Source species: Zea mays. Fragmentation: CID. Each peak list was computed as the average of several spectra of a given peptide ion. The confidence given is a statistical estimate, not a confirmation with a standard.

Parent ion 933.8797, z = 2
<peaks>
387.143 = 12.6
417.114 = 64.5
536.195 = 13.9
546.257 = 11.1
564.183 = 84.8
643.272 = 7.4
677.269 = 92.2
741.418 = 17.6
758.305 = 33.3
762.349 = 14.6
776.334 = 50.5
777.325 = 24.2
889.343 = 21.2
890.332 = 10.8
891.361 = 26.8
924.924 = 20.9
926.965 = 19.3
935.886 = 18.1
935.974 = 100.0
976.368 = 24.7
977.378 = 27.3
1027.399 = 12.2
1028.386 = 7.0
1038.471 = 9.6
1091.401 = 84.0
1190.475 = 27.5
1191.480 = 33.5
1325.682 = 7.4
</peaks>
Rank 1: DDADFLVDSMDYAM(ox)SR, 98%
Modified residues: oxidation on M14; Elemental formula: C77H115N19O31S2; Calculated monoisotopic mass: 1865.7448 Da; Share of listed intensity explained: 74%; Cleavages seen: 8 of 15; Residues the ladder does not order: D1-D4, Y12-R16
Fragment ions:
<peaks>
387.143 = 12.6 ?
417.114 = 64.5 b4
536.195 = 13.9 a5
546.257 = 11.1 ?
564.183 = 84.8 b5
643.272 = 7.4 y5
677.269 = 92.2 b6
741.418 = 17.6 ?
758.305 = 33.3 y6
762.349 = 14.6 ?
776.334 = 50.5 b7
777.325 = 24.2 b7 isotope
889.343 = 21.2 y7
890.332 = 10.8 y7 isotope
891.361 = 26.8 b8
924.924 = 20.9 ?
926.965 = 19.3 ?
935.886 = 18.1 ?
935.974 = 100.0 ?
976.368 = 24.7 y8
977.378 = 27.3 y8 isotope
1027.399 = 12.2 y9-CH4SO
1028.386 = 7.0 y9-CH4SO isotope
1038.471 = 9.6 ?
1091.401 = 84.0 y9
1190.475 = 27.5 y10
1191.480 = 33.5 y10 isotope
1325.682 = 7.4 ?
</peaks>